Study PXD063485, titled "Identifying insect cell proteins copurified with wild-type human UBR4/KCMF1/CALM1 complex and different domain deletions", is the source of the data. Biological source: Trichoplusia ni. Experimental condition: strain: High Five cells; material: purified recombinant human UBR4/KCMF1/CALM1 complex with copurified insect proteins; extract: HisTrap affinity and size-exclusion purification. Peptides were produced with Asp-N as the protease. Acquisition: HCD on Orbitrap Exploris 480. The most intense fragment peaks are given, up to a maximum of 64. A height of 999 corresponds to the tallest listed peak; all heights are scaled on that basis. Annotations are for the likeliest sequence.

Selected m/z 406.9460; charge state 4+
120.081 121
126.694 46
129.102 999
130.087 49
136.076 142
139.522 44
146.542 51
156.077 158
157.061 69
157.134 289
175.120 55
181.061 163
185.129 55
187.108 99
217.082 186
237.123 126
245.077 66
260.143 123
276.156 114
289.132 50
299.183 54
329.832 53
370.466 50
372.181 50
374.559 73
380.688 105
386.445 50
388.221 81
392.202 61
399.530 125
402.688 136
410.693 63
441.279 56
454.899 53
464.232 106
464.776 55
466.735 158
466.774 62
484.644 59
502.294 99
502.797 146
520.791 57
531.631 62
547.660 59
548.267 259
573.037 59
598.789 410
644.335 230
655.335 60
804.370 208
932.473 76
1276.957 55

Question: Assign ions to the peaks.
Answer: 644.335 = y5; 804.370 = y6 +C(cam); 402.688 = y6++; 932.473 = y7 +K; 466.735 = y7++; 548.267 = y8++ +Y; 598.789 = y9++ +T; 399.530 = y9+++; 655.335 = y10++ +I; 245.077 = b2 +DE; 217.082 = a2; 136.076 = immonium Y

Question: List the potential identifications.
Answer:
  DEAITYKC(cam)PKDRE - near certain

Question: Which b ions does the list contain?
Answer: b2.

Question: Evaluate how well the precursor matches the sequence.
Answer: The calculated value is m/z 406.9463, and the resulting error is -0.8 ppm.